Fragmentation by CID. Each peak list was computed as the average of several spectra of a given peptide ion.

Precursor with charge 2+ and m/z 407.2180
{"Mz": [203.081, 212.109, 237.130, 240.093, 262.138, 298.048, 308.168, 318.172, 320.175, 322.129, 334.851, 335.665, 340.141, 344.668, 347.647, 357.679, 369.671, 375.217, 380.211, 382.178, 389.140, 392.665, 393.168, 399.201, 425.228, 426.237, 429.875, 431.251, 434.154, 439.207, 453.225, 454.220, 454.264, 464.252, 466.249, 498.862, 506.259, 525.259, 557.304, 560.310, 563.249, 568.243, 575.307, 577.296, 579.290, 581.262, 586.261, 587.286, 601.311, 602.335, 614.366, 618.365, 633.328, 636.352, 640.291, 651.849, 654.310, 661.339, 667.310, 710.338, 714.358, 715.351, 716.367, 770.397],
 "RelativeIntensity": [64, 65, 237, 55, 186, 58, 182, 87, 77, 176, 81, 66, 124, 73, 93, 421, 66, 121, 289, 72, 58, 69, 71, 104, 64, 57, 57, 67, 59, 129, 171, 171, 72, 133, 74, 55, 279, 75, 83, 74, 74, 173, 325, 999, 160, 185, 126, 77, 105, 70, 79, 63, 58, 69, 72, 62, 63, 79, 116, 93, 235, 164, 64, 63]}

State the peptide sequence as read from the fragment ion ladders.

For precursor m/z 407.2180 and charge 2+: neutral mass 812.421 Da.

y series from the C-terminal end, starting value H2O + H+ (19.018):
y2 262.138: +243.120 = possibly D + K, or G + W, or R + S (order not shown)
y3 375.217: +113.079 = L/I
y4 506.259: +131.042 = M
y5 577.296: +71.037 = A
y6 714.358: +137.062 = H
Subtract the last y ion from the whole peptide (MH+): 99.07 = V

Reading the b ions from the N-terminus, with a proton (1.007) as the start:
b2 237.130: +236.123 = possibly H + V (order not shown)
b3 308.168: +71.038 = A
b4 439.207: +131.039 = M
b6 667.310: +228.103 = possibly D + L/I, or E + V, or M + P, or N + N (order not shown)
End of the b ladder to MH+ - H2O: 128.11 = K

b 667.310 plus y 262.138 differs from the neutral mass plus two protons by 115.01 = D

So the match is VHAMIDK, and its mass works out to 812.421 Da. The ladders do not distinguish L from I.

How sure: 99%
Fragment ions: 237.130: b2 | 262.138: y2 | 308.168: b3 | 340.141: int(HAM) | 357.679: y6^2 | 375.217: y3 | 439.207: b4 | 453.225: int(HAMI) | 506.259: y4 | 577.296: y5 | 667.310: b6 | 714.358: y6 | 715.351: y6 13C